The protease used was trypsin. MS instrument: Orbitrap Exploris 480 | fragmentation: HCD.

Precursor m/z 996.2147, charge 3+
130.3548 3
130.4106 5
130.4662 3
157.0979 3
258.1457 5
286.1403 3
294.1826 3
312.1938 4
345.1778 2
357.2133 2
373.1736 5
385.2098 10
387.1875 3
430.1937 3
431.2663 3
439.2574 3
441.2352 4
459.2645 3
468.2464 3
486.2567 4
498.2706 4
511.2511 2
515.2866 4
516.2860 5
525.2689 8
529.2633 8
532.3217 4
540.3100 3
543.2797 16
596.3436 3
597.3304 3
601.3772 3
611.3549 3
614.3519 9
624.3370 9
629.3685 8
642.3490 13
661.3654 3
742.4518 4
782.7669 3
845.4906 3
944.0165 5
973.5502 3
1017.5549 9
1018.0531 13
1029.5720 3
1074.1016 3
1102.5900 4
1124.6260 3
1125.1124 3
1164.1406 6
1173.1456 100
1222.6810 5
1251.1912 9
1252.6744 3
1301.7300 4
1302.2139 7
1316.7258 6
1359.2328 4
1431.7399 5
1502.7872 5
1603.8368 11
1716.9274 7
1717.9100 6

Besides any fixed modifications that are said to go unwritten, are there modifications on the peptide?
No modification to report.

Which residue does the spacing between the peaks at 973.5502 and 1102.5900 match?
The spacing comes out at 129.0398. That corresponds to glutamate (E), residue mass 129.0426.

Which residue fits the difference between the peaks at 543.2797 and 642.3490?
The spacing comes out at 99.0693. That corresponds to valine (V), residue mass 99.0684.

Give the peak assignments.
532.3217 -> y5 | 661.3654 -> y6 +E | 845.4906 -> y8 +AI | 973.5502 -> y9 +Q | 1102.5900 -> y10 +E | 1316.7258 -> y12 +TL | 1431.7399 -> y13 +D | 1502.7872 -> y14 +A | 1603.8368 -> y15 +T | 1716.9274 -> y16 +I | 944.0165 -> y18(2+) +GI | 1017.5549 -> y19(2+) +F | 1074.1016 -> y20(2+) +I | 1124.6260 -> y21(2+) +T | 1173.1456 -> y22(2+) +P | 1222.6810 -> y23(2+) +V | 1251.1912 -> y24(2+) +G | 1359.2328 -> y26(2+) +DT | 157.0979 -> b2 +VG | 385.2098 -> b4 +LD | 486.2567 -> b5 +T | 543.2797 -> b6 +G | 642.3490 -> b7 +V | 1164.1406 -> y22-18(2+) | 468.2464 -> b5-18 | 525.2689 -> b6-18 | 624.3370 -> b7-18 | 357.2133 -> a4 | 515.2866 -> a6 | 614.3519 -> a7 | 258.1457 -> internal TGV | 286.1403 -> internal GLD | 294.1826 -> internal PTI-18 | 312.1938 -> internal PTI | 373.1736 -> internal DTGV | 387.1875 -> internal GLDT | 431.2663 -> internal IFGI | 459.2645 -> internal PTIF | 516.2860 -> internal PTIFG | 629.3685 -> internal PTIFGI | 1018.0531 -> y19(2+) isotope

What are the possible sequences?
1. VGLDTGVPTIFGIITADTLEQAIERAGTK 0.99

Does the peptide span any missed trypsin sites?
Cleavage was missed after R25, for a total of 1.